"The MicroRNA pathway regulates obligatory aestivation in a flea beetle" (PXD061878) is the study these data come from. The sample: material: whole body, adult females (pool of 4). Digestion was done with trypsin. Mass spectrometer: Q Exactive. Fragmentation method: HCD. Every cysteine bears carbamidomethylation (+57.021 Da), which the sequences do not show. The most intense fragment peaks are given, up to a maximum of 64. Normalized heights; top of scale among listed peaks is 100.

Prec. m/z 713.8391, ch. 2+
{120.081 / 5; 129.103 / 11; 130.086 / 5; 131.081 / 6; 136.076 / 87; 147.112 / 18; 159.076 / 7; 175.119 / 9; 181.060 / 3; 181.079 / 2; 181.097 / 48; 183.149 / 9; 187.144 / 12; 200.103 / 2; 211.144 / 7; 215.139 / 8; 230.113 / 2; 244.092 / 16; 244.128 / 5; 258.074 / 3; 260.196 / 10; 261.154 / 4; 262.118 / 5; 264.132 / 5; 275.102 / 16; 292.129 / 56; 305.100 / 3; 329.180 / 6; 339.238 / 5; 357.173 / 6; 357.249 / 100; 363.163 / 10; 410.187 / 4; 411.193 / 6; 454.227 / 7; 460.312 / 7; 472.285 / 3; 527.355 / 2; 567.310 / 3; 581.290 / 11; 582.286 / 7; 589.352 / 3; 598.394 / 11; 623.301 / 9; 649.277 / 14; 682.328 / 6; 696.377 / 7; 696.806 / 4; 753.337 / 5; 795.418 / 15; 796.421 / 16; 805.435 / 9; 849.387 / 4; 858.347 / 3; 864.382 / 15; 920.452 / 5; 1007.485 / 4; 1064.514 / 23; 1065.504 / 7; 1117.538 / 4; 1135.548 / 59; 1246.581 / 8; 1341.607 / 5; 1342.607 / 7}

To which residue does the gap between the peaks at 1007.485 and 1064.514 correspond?
For a gap of 57.029, the match is glycine (G), with residue mass 57.021.

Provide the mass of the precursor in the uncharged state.
Neutral mass = 2 × (m/z − 1.00728) = 1425.664 Da.

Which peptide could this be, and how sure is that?
YQAGSDSEESILK - high

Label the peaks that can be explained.
  129.103 y1-H2O
  130.086 y1-NH3
  136.076 imm Y
  147.112 y1
  200.103 int. QA
  260.196 y2
  264.132 a2
  275.102 b2-NH3
  292.129 b2
  363.163 b3
  460.312 y4
  589.352 y5
  623.301 y12-H2O^2
  805.435 y7
  920.452 y8
  1007.485 y9
  1064.514 y10
  1117.538 y11-H2O
  1135.548 y11
  1246.581 y12-NH3

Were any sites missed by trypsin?
No missed sites.

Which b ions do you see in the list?
b2 and b3.